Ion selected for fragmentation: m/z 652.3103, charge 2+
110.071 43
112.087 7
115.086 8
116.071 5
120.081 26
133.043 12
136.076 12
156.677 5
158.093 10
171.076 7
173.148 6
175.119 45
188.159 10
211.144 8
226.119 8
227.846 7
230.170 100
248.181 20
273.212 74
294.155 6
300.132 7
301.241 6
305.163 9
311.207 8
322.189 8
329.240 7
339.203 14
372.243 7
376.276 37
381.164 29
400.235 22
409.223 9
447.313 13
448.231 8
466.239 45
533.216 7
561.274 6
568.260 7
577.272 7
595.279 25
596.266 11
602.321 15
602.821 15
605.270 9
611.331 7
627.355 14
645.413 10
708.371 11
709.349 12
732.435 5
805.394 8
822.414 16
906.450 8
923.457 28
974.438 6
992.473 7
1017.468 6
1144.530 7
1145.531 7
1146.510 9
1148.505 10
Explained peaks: y1 175.12, y2 322.19, y3 409.22, y4 466.24, y5 595.28, y6 708.37, y7 822.41, y8 923.46, b1 381.16, b3 596.27, b4 709.35, y1-NH3 158.09, y2-NH3 305.16, y4-H2O 448.23, y5-H2O 577.27, y7-NH3 805.39, a3 568.26, imm R-NH3 112.09, imm F 120.08, whole tag 230.17
Peptide: [TMT6plex]-C[Trioxidation]TNLEGSFR, probability 90%
PTMs: a TMT 6/10/11-plex tag on the N-terminus and trioxidation on C1
Molecular formula: C50[13C]4H87N14[15N]O20S
Calculated monoisotopic mass: 1302.6077 Da
Backbone bonds with an ion: 8 of 8
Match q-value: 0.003
Taxon: Homo sapiens
Precursor neutral mass: 1302.606 Da
Order not shown by the fragments: none

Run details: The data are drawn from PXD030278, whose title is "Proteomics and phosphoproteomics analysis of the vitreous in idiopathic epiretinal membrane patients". The origin of the sample is Homo sapiens. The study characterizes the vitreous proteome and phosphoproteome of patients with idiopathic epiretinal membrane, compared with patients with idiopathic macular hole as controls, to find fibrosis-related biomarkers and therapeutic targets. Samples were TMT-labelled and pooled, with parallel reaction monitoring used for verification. The sample: material: vitreous humor. Cleaved with trypsin. The instrument in this experiment was Orbitrap Exploris 480; ions were fragmented by HCD.